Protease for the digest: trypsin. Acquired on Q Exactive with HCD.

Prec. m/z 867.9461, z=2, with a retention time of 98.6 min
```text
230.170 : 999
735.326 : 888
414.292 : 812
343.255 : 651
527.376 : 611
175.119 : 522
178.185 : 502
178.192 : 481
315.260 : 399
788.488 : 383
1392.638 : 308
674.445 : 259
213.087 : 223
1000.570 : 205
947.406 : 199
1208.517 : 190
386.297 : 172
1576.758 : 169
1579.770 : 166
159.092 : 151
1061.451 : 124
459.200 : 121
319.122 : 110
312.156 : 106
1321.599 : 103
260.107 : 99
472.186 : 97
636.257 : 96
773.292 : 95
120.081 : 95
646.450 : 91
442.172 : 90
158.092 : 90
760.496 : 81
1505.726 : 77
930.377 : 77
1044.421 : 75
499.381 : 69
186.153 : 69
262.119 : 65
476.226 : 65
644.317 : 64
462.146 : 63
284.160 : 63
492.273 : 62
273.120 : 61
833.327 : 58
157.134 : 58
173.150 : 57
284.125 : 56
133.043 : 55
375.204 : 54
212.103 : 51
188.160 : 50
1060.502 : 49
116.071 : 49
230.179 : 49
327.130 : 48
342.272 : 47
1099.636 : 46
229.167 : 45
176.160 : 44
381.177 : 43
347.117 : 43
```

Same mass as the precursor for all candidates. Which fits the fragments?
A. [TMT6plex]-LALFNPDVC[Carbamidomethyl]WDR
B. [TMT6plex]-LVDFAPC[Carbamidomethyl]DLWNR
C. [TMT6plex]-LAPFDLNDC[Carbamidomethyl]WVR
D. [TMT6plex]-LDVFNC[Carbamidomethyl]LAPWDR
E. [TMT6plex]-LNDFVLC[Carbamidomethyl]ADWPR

Option A: [TMT6plex]-LALFNPDVC[Carbamidomethyl]WDR. Ion matches (b and y): 16 for A, 3 for B, 7 for C, 5 for D and 4 for E.

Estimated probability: 99%
Annotated peaks: whole tag 230.170, y5 735.326, b2 414.292, b1 343.255, b3 527.376, y1 175.119, a1 315.260, b5 788.488, y11 1392.638, b4 674.445, internal PD 213.087, b7 1000.570, y7 947.406, y9 1208.517, a2 386.297, imm W 159.092, y8 1061.451, y3-NH3 459.200, internal C[Carbamidomethyl]W-CO 319.122, internal PDV 312.156, y10 1321.599, internal VC[Carbamidomethyl] 260.107, internal PDVC[Carbamidomethyl] 472.186, y4 636.257, internal PDVC[Carbamidomethyl]WD 773.292, imm F 120.081, a4 646.450, y1-NH3 158.092, a5 760.496, y7-NH3 930.377, y8-NH3 1044.421, a3 499.381, internal FN 262.119, y3 476.226, internal C[Carbamidomethyl]WD 462.146, y2-NH3 273.120, y6-NH3 833.327, imm C(cam) 133.043, internal LFN 375.204, internal NP 212.103, internal NPD 327.130, b8 1099.636, internal C[Carbamidomethyl]W 347.117